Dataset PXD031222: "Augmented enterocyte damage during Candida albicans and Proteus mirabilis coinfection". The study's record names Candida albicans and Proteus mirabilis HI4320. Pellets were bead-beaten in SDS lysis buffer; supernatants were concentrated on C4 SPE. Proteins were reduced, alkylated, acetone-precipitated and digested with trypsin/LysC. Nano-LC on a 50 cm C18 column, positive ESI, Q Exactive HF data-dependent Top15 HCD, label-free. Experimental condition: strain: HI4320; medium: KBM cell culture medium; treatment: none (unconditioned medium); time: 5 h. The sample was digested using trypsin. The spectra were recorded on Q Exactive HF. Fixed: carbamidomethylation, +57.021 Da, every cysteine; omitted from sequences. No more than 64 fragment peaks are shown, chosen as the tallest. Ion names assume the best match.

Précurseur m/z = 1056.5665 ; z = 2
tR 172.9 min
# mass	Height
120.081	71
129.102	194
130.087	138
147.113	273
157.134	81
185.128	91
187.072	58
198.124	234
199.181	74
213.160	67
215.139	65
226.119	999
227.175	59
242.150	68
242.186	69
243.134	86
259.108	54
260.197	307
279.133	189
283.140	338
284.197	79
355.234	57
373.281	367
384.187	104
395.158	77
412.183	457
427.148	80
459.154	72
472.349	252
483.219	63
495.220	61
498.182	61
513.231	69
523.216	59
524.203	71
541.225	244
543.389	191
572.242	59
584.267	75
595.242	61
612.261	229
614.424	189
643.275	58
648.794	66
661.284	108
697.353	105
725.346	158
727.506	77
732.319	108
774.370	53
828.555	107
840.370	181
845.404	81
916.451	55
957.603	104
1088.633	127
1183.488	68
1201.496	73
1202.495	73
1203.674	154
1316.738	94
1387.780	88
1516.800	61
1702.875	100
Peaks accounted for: y1 (147.113), y2 (260.197), y3 (373.281), y4 (472.349), y5 (543.389), y6 (614.424), y7 (727.506), y8 (828.555), y9 (957.603), y10 (1088.633), y11 (1203.674), y12 (1316.738), y13 (1387.780), y16 (1702.875), b2 (185.128), b7 (725.346), y1-H2O (129.102), y1-NH3 (130.087), y2-H2O (242.186), a2 (157.134), a7 (697.353), internal AAV (242.150), internal PQG (283.140), internal AVL (284.197), internal LAAV (355.234), internal PQGE (412.183), internal PQGEE (541.225), internal PQGEEA (612.261)
Matches:
* LAPQGEEALDMETLAAVLLK, high
Molecular formula: C93H158N22O31S; Error: +0.0 ppm; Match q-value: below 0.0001; Precursor neutral mass: 2111.118 Da; Residues whose order the peaks leave open: L1-A2, P3-Q4, G5-E7